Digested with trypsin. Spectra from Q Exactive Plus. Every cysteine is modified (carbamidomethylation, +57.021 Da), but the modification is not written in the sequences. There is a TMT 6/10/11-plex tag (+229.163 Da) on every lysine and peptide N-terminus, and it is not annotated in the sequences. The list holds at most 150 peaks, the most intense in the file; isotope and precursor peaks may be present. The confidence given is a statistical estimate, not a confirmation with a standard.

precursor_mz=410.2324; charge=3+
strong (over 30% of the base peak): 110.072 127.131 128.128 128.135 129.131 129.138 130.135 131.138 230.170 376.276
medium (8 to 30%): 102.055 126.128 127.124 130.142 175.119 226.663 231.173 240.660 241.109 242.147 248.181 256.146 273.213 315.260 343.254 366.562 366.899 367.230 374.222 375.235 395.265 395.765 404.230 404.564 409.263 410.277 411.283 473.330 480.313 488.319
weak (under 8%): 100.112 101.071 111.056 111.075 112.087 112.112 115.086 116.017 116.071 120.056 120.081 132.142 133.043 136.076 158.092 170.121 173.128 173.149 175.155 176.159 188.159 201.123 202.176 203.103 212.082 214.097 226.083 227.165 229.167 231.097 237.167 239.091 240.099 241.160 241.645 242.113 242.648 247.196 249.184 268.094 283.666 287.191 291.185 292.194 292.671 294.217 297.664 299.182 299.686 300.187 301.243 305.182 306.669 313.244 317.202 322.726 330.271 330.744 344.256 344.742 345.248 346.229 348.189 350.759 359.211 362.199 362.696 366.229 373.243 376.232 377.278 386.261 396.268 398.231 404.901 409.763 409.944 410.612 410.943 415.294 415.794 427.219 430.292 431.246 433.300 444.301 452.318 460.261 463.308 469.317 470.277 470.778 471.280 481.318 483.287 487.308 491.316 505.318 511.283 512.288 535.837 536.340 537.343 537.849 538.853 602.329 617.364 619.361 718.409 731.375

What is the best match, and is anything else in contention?
GSHTELTVR [confident]

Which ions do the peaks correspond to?
immonium H	110.072
cleaved tag	230.170
tag reporter	130.135
tag reporter	131.138
tag reporter	128.128
tag reporter	127.131
tag reporter	129.131
tag reporter	128.135
tag reporter	129.138
immonium E	102.055
tag reporter	126.128
tag reporter	130.142
precursor-H2O 3+	404.230
y(1)	175.119
tag reporter	127.124
b(2)	374.222
precursor-H2O 3+ 13C	404.564
y(4)	488.319
y(3)	375.235
b(3) 2+	256.146
cleaved tag 13C	231.173
b(3)	511.283
y(5)	617.364
a(2)	346.229
b(4)-H2O 2+	297.664
y(1)-NH3	158.092
immonium H 13C	111.075
a(3)	483.287
y(6)	718.409
b(1)	287.191
b(4) 2+	306.669
immonium R-NH3	112.087
b(3) 13C	512.288
precursor-H2O 3+ 13C2	404.901
tag reporter 13C	132.142